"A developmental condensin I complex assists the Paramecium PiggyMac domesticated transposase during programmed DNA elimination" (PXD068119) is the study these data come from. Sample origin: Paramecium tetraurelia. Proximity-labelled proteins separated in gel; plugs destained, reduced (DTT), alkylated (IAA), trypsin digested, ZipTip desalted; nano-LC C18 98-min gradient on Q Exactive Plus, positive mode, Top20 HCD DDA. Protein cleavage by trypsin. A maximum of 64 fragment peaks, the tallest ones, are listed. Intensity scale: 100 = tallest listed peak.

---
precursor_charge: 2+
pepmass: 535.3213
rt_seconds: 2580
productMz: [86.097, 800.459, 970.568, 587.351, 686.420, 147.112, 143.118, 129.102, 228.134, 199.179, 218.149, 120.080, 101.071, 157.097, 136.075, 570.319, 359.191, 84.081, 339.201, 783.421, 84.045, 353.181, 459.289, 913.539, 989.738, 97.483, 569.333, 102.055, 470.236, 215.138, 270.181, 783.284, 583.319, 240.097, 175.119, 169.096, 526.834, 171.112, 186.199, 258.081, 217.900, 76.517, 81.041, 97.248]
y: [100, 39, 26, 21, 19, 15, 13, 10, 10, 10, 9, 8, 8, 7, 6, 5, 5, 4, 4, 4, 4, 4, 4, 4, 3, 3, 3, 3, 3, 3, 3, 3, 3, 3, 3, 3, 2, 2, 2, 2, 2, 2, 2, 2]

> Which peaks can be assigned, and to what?
147.112 y1 +K; 218.149 y2 +A; 459.289 y4 +QL; 587.351 y5 +Q; 686.420 y6 +V; 800.459 y7 +N; 913.539 y8 +I; 970.568 y9 +G; 157.097 b2 +VG; 270.181 b3 +I; 570.319 y5-NH3; 129.102 a2; 143.118 int. GI-CO; 171.112 int. GI; 228.134 int. IN; 470.236 int. NVQQ; 84.045 Imm-Q-NH3; 84.081 Imm-K-NH3; 86.097 Imm-L/I; 101.071 Imm-Q

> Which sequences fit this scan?
VGINVQQLAK
Probability correct: 99%

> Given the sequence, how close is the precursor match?
Calculation gives m/z 535.3218, hence an error of -1.0 ppm.

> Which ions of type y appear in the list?
y1, y2, y4, y5, y6, y7, y8 and y9.

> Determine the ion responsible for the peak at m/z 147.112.
The peak at m/z 147.112 belongs to y1, i.e. the last residue (K), charge 1+.

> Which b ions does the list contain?
b2 and b3.